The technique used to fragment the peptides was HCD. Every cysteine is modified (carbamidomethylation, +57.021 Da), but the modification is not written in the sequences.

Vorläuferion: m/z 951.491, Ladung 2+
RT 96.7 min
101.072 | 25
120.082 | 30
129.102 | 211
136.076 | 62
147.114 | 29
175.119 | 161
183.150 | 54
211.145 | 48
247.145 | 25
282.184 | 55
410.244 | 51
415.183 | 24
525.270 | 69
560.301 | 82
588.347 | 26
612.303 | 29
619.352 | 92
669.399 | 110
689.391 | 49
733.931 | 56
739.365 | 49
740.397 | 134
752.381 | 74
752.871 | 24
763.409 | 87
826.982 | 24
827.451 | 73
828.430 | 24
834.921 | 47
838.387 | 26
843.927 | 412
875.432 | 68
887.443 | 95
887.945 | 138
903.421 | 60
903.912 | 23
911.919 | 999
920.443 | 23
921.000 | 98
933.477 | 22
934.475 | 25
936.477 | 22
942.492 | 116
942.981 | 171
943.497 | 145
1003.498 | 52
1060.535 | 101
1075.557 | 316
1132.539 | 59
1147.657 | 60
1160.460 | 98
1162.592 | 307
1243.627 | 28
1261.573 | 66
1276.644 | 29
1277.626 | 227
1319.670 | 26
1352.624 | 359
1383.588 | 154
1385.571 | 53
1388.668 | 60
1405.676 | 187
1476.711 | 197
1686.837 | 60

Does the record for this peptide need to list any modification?
No modifications to list.

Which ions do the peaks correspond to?
175.119: y1; 619.352: y5; 763.409: y7; 1075.557: y10; 1162.592: y11; 1277.626: y12; 1405.676: y13; 1476.711: y14; 1686.837: y16; 843.927: y16^2; 887.443: y17^2; 740.397: b7; 1388.668: y13-NH3; 834.921: y16-H2O^2; 942.492: p-H2O^2; 942.981: p-NH3^2; 183.150: int. PL-CO; 211.145: int. PL; 282.184: int. PLA; 410.244: int. PLAQ; 525.270: int. PLAQD; 612.303: int. PLAQDS; 101.072: Q immonium; 136.076: Y immonium; 887.945: y17^2 iso1

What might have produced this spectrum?
KSPLAQDSPSQGSPALYR, very strong

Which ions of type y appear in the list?
y1, y5, y7, y10, y11, y12, y13, y14, y16 and y17.